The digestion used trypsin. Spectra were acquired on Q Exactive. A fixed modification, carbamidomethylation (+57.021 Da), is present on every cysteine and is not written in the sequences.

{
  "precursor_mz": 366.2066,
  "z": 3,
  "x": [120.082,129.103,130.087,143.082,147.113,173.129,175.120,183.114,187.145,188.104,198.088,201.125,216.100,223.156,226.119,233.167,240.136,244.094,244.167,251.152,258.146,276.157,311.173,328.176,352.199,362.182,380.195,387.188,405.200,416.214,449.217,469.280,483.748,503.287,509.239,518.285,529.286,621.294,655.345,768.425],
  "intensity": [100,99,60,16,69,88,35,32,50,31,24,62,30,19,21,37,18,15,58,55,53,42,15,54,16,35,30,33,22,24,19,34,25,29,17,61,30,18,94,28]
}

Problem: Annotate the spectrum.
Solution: 129.103 -> y1-H2O; 130.087 -> y1-NH3; 147.113 -> y1; 258.146 -> y2-H2O; 276.157 -> y2; 311.173 -> b3-H2O; 328.176 -> y5 2+; 352.199 -> int TIH; 362.182 -> int HLE-H2O; 380.195 -> int HLE; 387.188 -> y3-H2O; 405.200 -> y3; 483.748 -> y8-NH3 2+; 509.239 -> int HLEE; 518.285 -> y4; 655.345 -> y5; 768.425 -> y6

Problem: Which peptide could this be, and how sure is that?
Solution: LNTIHLEEK, 99%

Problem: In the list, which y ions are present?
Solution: y1, y2, y3, y4, y5 and y6.